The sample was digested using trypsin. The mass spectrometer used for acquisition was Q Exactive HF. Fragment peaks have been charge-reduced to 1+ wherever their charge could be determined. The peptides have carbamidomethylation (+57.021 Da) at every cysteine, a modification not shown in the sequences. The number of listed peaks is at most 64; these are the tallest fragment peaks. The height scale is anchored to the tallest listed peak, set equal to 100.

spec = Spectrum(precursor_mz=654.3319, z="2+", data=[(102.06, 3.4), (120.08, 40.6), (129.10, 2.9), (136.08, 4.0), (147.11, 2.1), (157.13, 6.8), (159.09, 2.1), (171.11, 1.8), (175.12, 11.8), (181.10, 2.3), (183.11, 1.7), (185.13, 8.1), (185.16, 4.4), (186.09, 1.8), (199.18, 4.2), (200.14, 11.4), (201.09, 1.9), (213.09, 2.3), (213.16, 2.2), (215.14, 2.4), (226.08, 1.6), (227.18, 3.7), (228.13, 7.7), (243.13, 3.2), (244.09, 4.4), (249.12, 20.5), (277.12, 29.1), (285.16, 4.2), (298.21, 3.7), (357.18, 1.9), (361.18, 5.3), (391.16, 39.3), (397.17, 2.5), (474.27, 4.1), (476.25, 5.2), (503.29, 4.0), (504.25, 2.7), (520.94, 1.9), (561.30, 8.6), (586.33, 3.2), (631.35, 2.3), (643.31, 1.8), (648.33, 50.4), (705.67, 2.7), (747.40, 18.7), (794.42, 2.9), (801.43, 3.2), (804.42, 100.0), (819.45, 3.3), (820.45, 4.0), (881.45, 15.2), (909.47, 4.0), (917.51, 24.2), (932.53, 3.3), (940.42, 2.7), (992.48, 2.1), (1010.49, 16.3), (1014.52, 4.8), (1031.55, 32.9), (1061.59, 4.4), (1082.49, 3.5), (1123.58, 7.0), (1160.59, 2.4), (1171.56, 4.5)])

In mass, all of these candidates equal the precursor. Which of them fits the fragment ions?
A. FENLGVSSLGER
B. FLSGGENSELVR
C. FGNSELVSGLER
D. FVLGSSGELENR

A. Matching b and y ions: 13 for A, 2 for B, 4 for C and 3 for D.

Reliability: 0.99
Peaks accounted for:
102.06	imm. E
120.08	imm. F
171.11	int(LG)
175.12	y1
200.14	int(NL-CO)
226.08	int(EN-H2O)
228.13	int(NL)
244.09	int(EN)
249.12	a2
277.12	b2
285.16	int(NLG)
357.18	int(ENL)
361.18	y3
391.16	b3
474.27	y4
476.25	a4
504.25	b4
561.30	y5
643.31	b6-NH3
648.33	y6
747.40	y7
804.42	y8
917.51	y9
1014.52	y10-NH3
1031.55	y10
1160.59	y11